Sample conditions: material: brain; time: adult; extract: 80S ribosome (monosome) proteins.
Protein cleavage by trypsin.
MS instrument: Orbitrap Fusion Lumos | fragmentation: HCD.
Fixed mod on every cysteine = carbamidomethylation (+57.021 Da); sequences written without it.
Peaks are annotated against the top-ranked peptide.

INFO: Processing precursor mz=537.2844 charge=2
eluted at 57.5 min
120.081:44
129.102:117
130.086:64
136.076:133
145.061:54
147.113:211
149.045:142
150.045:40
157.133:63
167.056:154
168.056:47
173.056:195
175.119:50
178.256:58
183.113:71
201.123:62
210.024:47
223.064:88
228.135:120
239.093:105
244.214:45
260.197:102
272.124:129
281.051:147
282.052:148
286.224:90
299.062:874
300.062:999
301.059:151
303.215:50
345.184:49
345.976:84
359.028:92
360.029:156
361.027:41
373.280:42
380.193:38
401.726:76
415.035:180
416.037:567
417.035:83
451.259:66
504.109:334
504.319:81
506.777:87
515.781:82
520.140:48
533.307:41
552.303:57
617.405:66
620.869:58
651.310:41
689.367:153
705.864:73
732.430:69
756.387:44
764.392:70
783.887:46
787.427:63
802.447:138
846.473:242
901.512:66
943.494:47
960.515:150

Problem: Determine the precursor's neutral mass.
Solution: First m/z − 1.00728, then × 2: 1072.554 Da.

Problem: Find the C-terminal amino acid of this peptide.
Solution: That is lysine (K).

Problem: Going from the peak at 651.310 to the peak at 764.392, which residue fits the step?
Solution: The step is 113.082; leucine or isoleucine (L/I) has residue mass 113.084 and matches it.

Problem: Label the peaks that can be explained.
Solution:
129.102: y1-H2O
130.086: y1-NH3
136.076: immonium Y
145.061: a1
147.113: y1
173.056: b1
272.124: b2
345.184: y5(2+)
401.726: y6(2+)
451.259: y7(2+)
552.303: y4
651.310: b5
689.367: y5
764.392: b6
802.447: y6
901.512: y7

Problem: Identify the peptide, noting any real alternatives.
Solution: [+43.0058]-EVLHELYK [90%]

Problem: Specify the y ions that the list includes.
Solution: y1, y4, y5, y6 and y7.

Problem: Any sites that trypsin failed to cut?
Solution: It has none.

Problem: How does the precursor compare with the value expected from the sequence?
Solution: The expected m/z is 537.2849, making the error -1.0 ppm.